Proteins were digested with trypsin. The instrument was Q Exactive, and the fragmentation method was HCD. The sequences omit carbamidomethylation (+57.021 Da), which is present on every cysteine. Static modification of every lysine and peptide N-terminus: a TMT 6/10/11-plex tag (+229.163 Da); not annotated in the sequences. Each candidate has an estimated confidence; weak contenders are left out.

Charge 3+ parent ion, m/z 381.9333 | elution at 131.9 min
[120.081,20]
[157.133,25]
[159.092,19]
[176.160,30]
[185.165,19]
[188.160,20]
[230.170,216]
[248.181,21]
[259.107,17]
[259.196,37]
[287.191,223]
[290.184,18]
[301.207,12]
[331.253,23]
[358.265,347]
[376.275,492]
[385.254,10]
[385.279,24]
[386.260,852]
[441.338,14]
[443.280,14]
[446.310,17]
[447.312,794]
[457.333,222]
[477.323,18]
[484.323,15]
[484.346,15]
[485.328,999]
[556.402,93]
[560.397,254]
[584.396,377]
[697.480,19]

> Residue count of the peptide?
Residue count: 7.

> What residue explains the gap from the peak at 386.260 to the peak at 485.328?
With a residue mass of 99.068, valine (V) matches the gap of 99.068.

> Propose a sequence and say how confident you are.
GVVVLAK 99%

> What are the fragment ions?
230.170 (tag ion) | 259.196 (a1) | 287.191 (b1) | 358.265 (a2) | 376.275 (y1) | 386.260 (b2) | 447.312 (y2) | 457.333 (a3) | 485.328 (b3) | 556.402 (a4) | 560.397 (y3) | 584.396 (b4) | 697.480 (b5)

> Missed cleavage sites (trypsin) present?
None were missed.